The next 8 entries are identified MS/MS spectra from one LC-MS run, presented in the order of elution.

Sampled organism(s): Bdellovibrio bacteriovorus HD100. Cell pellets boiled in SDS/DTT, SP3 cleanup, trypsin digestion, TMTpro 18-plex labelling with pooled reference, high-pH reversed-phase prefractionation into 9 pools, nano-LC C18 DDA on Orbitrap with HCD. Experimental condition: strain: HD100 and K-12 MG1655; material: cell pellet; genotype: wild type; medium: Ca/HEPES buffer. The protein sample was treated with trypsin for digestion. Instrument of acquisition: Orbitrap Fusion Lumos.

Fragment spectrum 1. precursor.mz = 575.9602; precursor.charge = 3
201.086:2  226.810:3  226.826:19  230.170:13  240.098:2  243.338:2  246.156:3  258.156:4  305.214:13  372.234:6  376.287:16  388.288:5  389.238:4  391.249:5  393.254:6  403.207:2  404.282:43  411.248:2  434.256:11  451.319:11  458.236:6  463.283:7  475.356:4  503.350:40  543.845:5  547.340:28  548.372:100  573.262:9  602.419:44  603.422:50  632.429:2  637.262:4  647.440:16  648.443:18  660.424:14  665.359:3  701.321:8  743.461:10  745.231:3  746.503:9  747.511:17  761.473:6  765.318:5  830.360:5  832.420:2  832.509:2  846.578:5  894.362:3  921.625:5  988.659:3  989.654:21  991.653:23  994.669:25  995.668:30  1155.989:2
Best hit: [TMTpro]-ELLTAEQDAEM[Oxidation]R - high
Precursor error: +0.7 ppm | Share of listed intensity explained: 19% | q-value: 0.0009 | Species: Bdellovibrio bacteriovorus
Fragment matches:
201.086:2 [unassigned]  226.810:3 [unassigned]  226.826:19 [unassigned]  230.170:13 [unassigned]  240.098:2 [unassigned]  243.338:2 [unassigned]  246.156:3 [unassigned]  258.156:4 [y2-CH4SO]  305.214:13 [cleaved tag]  372.234:6 [unassigned]  376.287:16 [unassigned]  388.288:5 [unassigned]  389.238:4 [unassigned]  391.249:5 [unassigned]  393.254:6 [unassigned]  403.207:2 [unassigned]  404.282:43 [unassigned]  411.248:2 [unassigned]  434.256:11 [b1]  451.319:11 [unassigned]  458.236:6 [y4-CH4SO]  463.283:7 [unassigned]  475.356:4 [unassigned]  503.350:40 [unassigned]  543.845:5 [unassigned]  547.340:28 [b2]  548.372:100 [unassigned]  573.262:9 [y5-CH4SO]  602.419:44 [unassigned]  603.422:50 [unassigned]  632.429:2 [a3]  637.262:4 [y5]  647.440:16 [unassigned]  648.443:18 [unassigned]  660.424:14 [b3]  665.359:3 [unassigned]  701.321:8 [y6-CH4SO]  743.461:10 [b4-H2O]  745.231:3 [unassigned]  746.503:9 [unassigned]  747.511:17 [unassigned]  761.473:6 [b4]  765.318:5 [y6]  830.360:5 [y7-CH4SO]  832.420:2 [unassigned]  832.509:2 [b5]  846.578:5 [unassigned]  894.362:3 [y7]  921.625:5 [unassigned]  988.659:3 [unassigned]  989.654:21 [unassigned]  991.653:23 [unassigned]  994.669:25 [unassigned]  995.668:30 [unassigned]  1155.989:2 [unassigned]

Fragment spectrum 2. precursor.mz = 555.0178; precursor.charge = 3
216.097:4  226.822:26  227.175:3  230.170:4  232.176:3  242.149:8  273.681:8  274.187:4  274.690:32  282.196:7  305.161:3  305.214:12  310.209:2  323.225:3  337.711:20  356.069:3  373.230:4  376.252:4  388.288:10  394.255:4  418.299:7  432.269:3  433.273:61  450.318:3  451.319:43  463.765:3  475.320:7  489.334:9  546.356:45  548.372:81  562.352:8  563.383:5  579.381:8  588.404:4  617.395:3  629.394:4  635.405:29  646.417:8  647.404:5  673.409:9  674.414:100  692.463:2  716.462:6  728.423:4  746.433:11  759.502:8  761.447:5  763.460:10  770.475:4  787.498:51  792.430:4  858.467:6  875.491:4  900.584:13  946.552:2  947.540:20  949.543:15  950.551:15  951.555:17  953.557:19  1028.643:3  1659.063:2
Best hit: [TMTpro]-QIQILQSPK[TMTpro] - very high
Precursor error: -0.6 ppm | Share of listed intensity explained: 64% | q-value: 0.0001 | Species: Bdellovibrio bacteriovorus
Fragment matches:
216.097:4 [internal-QS]  226.822:26 [unassigned]  227.175:3 [internal-IL]  230.170:4 [unassigned]  232.176:3 [unassigned]  242.149:8 [internal-IQ]  273.681:8 [unassigned]  274.187:4 [unassigned]  274.690:32 [y2++]  282.196:7 [unassigned]  305.161:3 [unassigned]  305.214:12 [cleaved tag]  310.209:2 [unassigned]  323.225:3 [unassigned]  337.711:20 [unassigned]  356.069:3 [unassigned]  373.230:4 [y4-H2O++]  376.252:4 [unassigned]  388.288:10 [unassigned]  394.255:4 [unassigned]  418.299:7 [unassigned]  432.269:3 [unassigned]  433.273:61 [b1]  450.318:3 [unassigned]  451.319:43 [y1]  463.765:3 [unassigned]  475.320:7 [unassigned]  489.334:9 [unassigned]  546.356:45 [b2]  548.372:81 [y2]  562.352:8 [unassigned]  563.383:5 [unassigned]  579.381:8 [unassigned]  588.404:4 [unassigned]  617.395:3 [y3-H2O]  629.394:4 [unassigned]  635.405:29 [y3]  646.417:8 [a3]  647.404:5 [unassigned]  673.409:9 [unassigned]  674.414:100 [b3]  692.463:2 [unassigned]  716.462:6 [unassigned]  728.423:4 [unassigned]  746.433:11 [y4-NH3]  759.502:8 [a4]  761.447:5 [unassigned]  763.460:10 [y4]  770.475:4 [b4-NH3]  787.498:51 [b4]  792.430:4 [unassigned]  858.467:6 [unassigned]  875.491:4 [unassigned]  900.584:13 [b5]  946.552:2 [unassigned]  947.540:20 [unassigned]  949.543:15 [unassigned]  950.551:15 [unassigned]  951.555:17 [unassigned]  953.557:19 [unassigned]  1028.643:3 [b6]  1659.063:2 [unassigned]

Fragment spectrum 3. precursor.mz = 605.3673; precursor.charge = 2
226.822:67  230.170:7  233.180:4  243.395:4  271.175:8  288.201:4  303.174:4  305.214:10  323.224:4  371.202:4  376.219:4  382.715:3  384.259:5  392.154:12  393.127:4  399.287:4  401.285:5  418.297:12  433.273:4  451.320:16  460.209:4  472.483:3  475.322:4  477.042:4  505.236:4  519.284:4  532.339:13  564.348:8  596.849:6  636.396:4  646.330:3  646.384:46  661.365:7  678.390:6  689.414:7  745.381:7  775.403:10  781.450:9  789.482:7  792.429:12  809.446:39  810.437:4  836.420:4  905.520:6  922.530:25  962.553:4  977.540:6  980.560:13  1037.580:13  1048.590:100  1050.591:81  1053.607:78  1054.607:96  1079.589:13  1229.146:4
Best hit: [TMTpro]-LNNYLLR - very high
Precursor error: -0.1 ppm | Share of listed intensity explained: 29% | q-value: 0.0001 | Species: Bdellovibrio bacteriovorus
Fragment matches:
226.822:67 [unassigned]  230.170:7 [unassigned]  233.180:4 [unassigned]  243.395:4 [unassigned]  271.175:8 [y2-NH3]  288.201:4 [y2]  303.174:4 [unassigned]  305.214:10 [cleaved tag]  323.224:4 [unassigned]  371.202:4 [unassigned]  376.219:4 [unassigned]  382.715:3 [unassigned]  384.259:5 [y3-NH3]  392.154:12 [internal-NNY]  393.127:4 [unassigned]  399.287:4 [unassigned]  401.285:5 [y3]  418.297:12 [b1]  433.273:4 [unassigned]  451.320:16 [unassigned]  460.209:4 [unassigned]  472.483:3 [unassigned]  475.322:4 [unassigned]  477.042:4 [unassigned]  505.236:4 [internal-NNYL]  519.284:4 [unassigned]  532.339:13 [b2]  564.348:8 [y4]  596.849:6 [parent-NH3++]  636.396:4 [unassigned]  646.330:3 [unassigned]  646.384:46 [b3]  661.365:7 [y5-NH3]  678.390:6 [y5]  689.414:7 [unassigned]  745.381:7 [unassigned]  775.403:10 [y6-NH3]  781.450:9 [a4]  789.482:7 [unassigned]  792.429:12 [y6]  809.446:39 [b4]  810.437:4 [unassigned]  836.420:4 [unassigned]  905.520:6 [unassigned]  922.530:25 [b5]  962.553:4 [unassigned]  977.540:6 [unassigned]  980.560:13 [unassigned]  1037.580:13 [unassigned]  1048.590:100 [unassigned]  1050.591:81 [unassigned]  1053.607:78 [unassigned]  1054.607:96 [unassigned]  1079.589:13 [unassigned]  1229.146:4 [unassigned]

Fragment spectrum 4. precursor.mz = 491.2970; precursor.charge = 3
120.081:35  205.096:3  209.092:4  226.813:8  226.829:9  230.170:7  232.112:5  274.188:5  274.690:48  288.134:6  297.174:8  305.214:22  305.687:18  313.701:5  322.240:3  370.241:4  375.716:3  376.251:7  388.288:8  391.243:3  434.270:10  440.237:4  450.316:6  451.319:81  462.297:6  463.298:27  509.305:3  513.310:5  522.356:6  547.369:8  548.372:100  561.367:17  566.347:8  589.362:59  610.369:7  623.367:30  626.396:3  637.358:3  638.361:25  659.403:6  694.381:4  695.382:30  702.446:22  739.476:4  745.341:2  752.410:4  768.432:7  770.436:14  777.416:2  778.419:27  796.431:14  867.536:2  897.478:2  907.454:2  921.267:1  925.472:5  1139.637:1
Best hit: [TMTpro]-ANVLFGDK[TMTpro] - very high
Precursor error: +0.0 ppm | Share of listed intensity explained: 39% | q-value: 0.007 | Species: Bdellovibrio bacteriovorus
Fragment matches:
120.081:35 [immonium F]  205.096:3 [unassigned]  209.092:4 [unassigned]  226.813:8 [unassigned]  226.829:9 [unassigned]  230.170:7 [unassigned]  232.112:5 [unassigned]  274.188:5 [unassigned]  274.690:48 [unassigned]  288.134:6 [unassigned]  297.174:8 [unassigned]  305.214:22 [cleaved tag]  305.687:18 [unassigned]  313.701:5 [unassigned]  322.240:3 [unassigned]  370.241:4 [unassigned]  375.716:3 [unassigned]  376.251:7 [b1]  388.288:8 [unassigned]  391.243:3 [unassigned]  434.270:10 [unassigned]  440.237:4 [unassigned]  450.316:6 [unassigned]  451.319:81 [y1]  462.297:6 [a2]  463.298:27 [unassigned]  509.305:3 [unassigned]  513.310:5 [unassigned]  522.356:6 [unassigned]  547.369:8 [unassigned]  548.372:100 [unassigned]  561.367:17 [a3]  566.347:8 [y2]  589.362:59 [b3]  610.369:7 [unassigned]  623.367:30 [y3]  626.396:3 [unassigned]  637.358:3 [unassigned]  638.361:25 [unassigned]  659.403:6 [unassigned]  694.381:4 [unassigned]  695.382:30 [unassigned]  702.446:22 [b4]  739.476:4 [unassigned]  745.341:2 [unassigned]  752.410:4 [unassigned]  768.432:7 [unassigned]  770.436:14 [y4]  777.416:2 [unassigned]  778.419:27 [unassigned]  796.431:14 [unassigned]  867.536:2 [unassigned]  897.478:2 [unassigned]  907.454:2 [unassigned]  921.267:1 [unassigned]  925.472:5 [unassigned]  1139.637:1 [unassigned]

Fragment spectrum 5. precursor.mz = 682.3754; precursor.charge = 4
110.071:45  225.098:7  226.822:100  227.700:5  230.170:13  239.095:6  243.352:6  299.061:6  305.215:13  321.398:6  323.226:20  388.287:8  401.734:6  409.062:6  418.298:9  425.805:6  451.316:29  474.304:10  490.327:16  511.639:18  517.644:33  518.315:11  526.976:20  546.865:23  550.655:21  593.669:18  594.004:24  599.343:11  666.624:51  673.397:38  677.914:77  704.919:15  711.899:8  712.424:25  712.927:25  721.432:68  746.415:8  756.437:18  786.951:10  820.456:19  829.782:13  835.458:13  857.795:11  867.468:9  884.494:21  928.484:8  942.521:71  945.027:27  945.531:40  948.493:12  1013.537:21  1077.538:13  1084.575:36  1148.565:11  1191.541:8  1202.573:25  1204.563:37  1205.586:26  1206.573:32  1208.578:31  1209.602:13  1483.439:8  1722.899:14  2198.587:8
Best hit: [TMTpro]-LK[TMTpro]ELFDSHAEQM[Oxidation]AQVISR - very high
Precursor error: +0.2 ppm | Share of listed intensity explained: 47% | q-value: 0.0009 | Species: Bdellovibrio bacteriovorus
Fragment matches:
110.071:45 [immonium H]  225.098:7 [unassigned]  226.822:100 [unassigned]  227.700:5 [unassigned]  230.170:13 [unassigned]  239.095:6 [unassigned]  243.352:6 [unassigned]  299.061:6 [unassigned]  305.215:13 [cleaved tag]  321.398:6 [unassigned]  323.226:20 [unassigned]  388.287:8 [unassigned]  401.734:6 [unassigned]  409.062:6 [unassigned]  418.298:9 [b1]  425.805:6 [b2++]  451.316:29 [unassigned]  474.304:10 [y4]  490.327:16 [b3++]  511.639:18 [unassigned]  517.644:33 [unassigned]  518.315:11 [unassigned]  526.976:20 [b8+++]  546.865:23 [b4++]  550.655:21 [b9+++]  593.669:18 [b10+++]  594.004:24 [b10+++ isotope]  599.343:11 [unassigned]  666.624:51 [unassigned]  673.397:38 [y6]  677.914:77 [b6++]  704.919:15 [unassigned]  711.899:8 [unassigned]  712.424:25 [b7-H2O++]  712.927:25 [b7-H2O++ isotope]  721.432:68 [b7++]  746.415:8 [unassigned]  756.437:18 [y7-CH4SO]  786.951:10 [unassigned]  820.456:19 [unassigned]  829.782:13 [unassigned]  835.458:13 [unassigned]  857.795:11 [unassigned]  867.468:9 [unassigned]  884.494:21 [y8-CH4SO]  928.484:8 [unassigned]  942.521:71 [unassigned]  945.027:27 [b11-H2O++]  945.531:40 [b11-H2O++ isotope]  948.493:12 [y8]  1013.537:21 [y9-CH4SO]  1077.538:13 [y9]  1084.575:36 [y10-CH4SO]  1148.565:11 [y10]  1191.541:8 [unassigned]  1202.573:25 [unassigned]  1204.563:37 [unassigned]  1205.586:26 [unassigned]  1206.573:32 [unassigned]  1208.578:31 [unassigned]  1209.602:13 [unassigned]  1483.439:8 [unassigned]  1722.899:14 [unassigned]  2198.587:8 [unassigned]

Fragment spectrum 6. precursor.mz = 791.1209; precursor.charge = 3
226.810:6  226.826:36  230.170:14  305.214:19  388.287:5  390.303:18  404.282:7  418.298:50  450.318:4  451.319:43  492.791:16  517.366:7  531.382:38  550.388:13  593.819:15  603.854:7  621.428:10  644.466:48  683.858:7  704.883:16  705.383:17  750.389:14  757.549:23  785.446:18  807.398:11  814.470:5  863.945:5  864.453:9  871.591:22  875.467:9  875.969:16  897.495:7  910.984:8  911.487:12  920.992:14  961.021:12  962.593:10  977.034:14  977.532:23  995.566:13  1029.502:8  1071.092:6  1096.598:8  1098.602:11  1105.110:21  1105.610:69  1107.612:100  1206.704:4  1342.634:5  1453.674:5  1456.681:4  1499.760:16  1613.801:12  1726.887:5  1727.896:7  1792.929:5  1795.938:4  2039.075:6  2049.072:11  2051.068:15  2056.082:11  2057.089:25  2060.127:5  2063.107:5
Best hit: [TMTpro]-IYGGGNVISVSGLGDGIGK[TMTpro] - high
Precursor error: +0.2 ppm | Share of listed intensity explained: 19% | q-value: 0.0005 | Species: Bdellovibrio bacteriovorus
Fragment matches:
226.810:6 [unassigned]  226.826:36 [unassigned]  230.170:14 [unassigned]  305.214:19 [cleaved tag]  388.287:5 [unassigned]  390.303:18 [a1]  404.282:7 [unassigned]  418.298:50 [b1]  450.318:4 [unassigned]  451.319:43 [y1]  492.791:16 [unassigned]  517.366:7 [unassigned]  531.382:38 [unassigned]  550.388:13 [unassigned]  593.819:15 [unassigned]  603.854:7 [y10++]  621.428:10 [y3]  644.466:48 [unassigned]  683.858:7 [unassigned]  704.883:16 [unassigned]  705.383:17 [unassigned]  750.389:14 [unassigned]  757.549:23 [unassigned]  785.446:18 [parent-NH3+++]  807.398:11 [unassigned]  814.470:5 [unassigned]  863.945:5 [unassigned]  864.453:9 [unassigned]  871.591:22 [unassigned]  875.467:9 [unassigned]  875.969:16 [unassigned]  897.495:7 [unassigned]  910.984:8 [unassigned]  911.487:12 [unassigned]  920.992:14 [unassigned]  961.021:12 [unassigned]  962.593:10 [unassigned]  977.034:14 [unassigned]  977.532:23 [y18++]  995.566:13 [unassigned]  1029.502:8 [unassigned]  1071.092:6 [unassigned]  1096.598:8 [unassigned]  1098.602:11 [unassigned]  1105.110:21 [unassigned]  1105.610:69 [unassigned]  1107.612:100 [unassigned]  1206.704:4 [y10]  1342.634:5 [unassigned]  1453.674:5 [unassigned]  1456.681:4 [unassigned]  1499.760:16 [unassigned]  1613.801:12 [unassigned]  1726.887:5 [unassigned]  1727.896:7 [unassigned]  1792.929:5 [unassigned]  1795.938:4 [unassigned]  2039.075:6 [unassigned]  2049.072:11 [unassigned]  2051.068:15 [unassigned]  2056.082:11 [unassigned]  2057.089:25 [unassigned]  2060.127:5 [unassigned]  2063.107:5 [unassigned]

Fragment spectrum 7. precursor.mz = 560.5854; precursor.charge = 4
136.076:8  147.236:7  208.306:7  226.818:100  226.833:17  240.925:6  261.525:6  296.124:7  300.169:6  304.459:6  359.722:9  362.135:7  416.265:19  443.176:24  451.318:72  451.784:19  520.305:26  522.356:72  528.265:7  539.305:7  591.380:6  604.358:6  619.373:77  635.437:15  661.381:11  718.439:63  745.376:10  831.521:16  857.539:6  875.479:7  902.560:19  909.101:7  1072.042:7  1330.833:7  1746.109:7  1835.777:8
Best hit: [TMTpro]-TGGVVLALFPSEELAK[TMTpro] - very high
Precursor error: +0.2 ppm | Share of listed intensity explained: 56% | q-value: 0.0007 | Species: Bdellovibrio bacteriovorus
Fragment matches:
136.076:8 [unassigned]  147.236:7 [unassigned]  208.306:7 [unassigned]  226.818:100 [unassigned]  226.833:17 [unassigned]  240.925:6 [unassigned]  261.525:6 [unassigned]  296.124:7 [unassigned]  300.169:6 [unassigned]  304.459:6 [unassigned]  359.722:9 [unassigned]  362.135:7 [unassigned]  416.265:19 [unassigned]  443.176:24 [internal-PSEE]  451.318:72 [y1]  451.784:19 [unassigned]  520.305:26 [b3]  522.356:72 [y2]  528.265:7 [unassigned]  539.305:7 [y7++]  591.380:6 [a4]  604.358:6 [unassigned]  619.373:77 [b4]  635.437:15 [y3]  661.381:11 [unassigned]  718.439:63 [b5]  745.376:10 [unassigned]  831.521:16 [b6]  857.539:6 [unassigned]  875.479:7 [unassigned]  902.560:19 [b7]  909.101:7 [unassigned]  1072.042:7 [unassigned]  1330.833:7 [unassigned]  1746.109:7 [unassigned]  1835.777:8 [unassigned]

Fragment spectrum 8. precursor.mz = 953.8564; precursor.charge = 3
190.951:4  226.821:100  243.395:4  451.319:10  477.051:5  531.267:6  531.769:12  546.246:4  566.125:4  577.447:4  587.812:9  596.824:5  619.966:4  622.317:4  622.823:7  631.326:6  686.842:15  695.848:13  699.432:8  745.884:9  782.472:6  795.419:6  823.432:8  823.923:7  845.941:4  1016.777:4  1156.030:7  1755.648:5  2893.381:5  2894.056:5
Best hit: [TMTpro]-YHQNVDLSEVVGLAALM[Oxidation]TFK[TMTpro] - high
Precursor error: -0.8 ppm | Share of listed intensity explained: 31% | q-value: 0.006 | Species: Bdellovibrio bacteriovorus
Fragment matches:
190.951:4 [unassigned]  226.821:100 [unassigned]  243.395:4 [unassigned]  451.319:10 [y1]  477.051:5 [unassigned]  531.267:6 [b6++]  531.769:12 [unassigned]  546.246:4 [unassigned]  566.125:4 [unassigned]  577.447:4 [unassigned]  587.812:9 [b7++]  596.824:5 [unassigned]  619.966:4 [unassigned]  622.317:4 [b8-H2O++]  622.823:7 [b8-H2O++ isotope]  631.326:6 [b8++]  686.842:15 [b9-H2O++]  695.848:13 [b9++]  699.432:8 [y3]  745.884:9 [unassigned]  782.472:6 [y4-CH4SO]  795.419:6 [unassigned]  823.432:8 [b12++]  823.923:7 [unassigned]  845.941:4 [unassigned]  1016.777:4 [unassigned]  1156.030:7 [unassigned]  1755.648:5 [unassigned]  2893.381:5 [unassigned]  2894.056:5 [unassigned]